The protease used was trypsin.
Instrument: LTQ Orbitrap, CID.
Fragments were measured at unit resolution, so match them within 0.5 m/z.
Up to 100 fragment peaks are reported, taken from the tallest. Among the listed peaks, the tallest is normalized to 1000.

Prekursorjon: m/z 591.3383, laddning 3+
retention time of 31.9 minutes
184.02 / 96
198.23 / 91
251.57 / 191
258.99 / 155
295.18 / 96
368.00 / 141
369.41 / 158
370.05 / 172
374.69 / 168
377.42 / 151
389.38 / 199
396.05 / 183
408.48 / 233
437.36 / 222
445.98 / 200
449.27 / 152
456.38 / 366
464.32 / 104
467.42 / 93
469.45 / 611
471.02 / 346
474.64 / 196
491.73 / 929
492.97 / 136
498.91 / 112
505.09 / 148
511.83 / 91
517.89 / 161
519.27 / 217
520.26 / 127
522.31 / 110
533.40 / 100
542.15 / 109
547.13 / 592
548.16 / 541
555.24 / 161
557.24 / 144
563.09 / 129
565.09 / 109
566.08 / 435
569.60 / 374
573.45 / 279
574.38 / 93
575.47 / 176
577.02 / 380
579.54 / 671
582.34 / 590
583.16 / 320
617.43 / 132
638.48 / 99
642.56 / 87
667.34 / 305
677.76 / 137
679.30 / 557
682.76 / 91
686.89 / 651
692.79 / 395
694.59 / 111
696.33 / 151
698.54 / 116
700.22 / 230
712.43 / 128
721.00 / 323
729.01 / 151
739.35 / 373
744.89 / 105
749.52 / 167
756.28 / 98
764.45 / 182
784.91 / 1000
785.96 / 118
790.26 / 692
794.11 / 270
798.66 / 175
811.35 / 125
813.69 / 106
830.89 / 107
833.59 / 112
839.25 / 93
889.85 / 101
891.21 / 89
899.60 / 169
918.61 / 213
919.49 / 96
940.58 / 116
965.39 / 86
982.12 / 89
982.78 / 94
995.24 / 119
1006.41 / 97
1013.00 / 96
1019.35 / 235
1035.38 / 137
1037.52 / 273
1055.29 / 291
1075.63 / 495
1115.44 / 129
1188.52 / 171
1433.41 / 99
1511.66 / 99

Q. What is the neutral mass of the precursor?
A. 1770.993 Da, the result of (m/z minus 1.00728) times 3.

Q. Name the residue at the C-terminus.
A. Lysine, written K.

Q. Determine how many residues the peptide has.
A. 17 residues in total.

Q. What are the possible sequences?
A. GKIAPVISDTPVNVSFK, very high, 99%

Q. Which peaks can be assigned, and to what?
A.
491.73 → b10(2+)
790.26 → y7
547.13 → y10(2+)
679.30 → b7
566.08 → b6
794.11 → y15(2+)
445.98 → y8(2+)
370.05 → b4
696.33 → b14(2+)
813.69 → b16(2+)
1006.41 → y9
891.21 → y8

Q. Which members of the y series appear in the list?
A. y7, y8, y9, y10 and y15.

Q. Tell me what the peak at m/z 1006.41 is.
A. That peak, m/z 1006.41, is y9: the last 9 residues (DTPVNVSFK), charge 1+.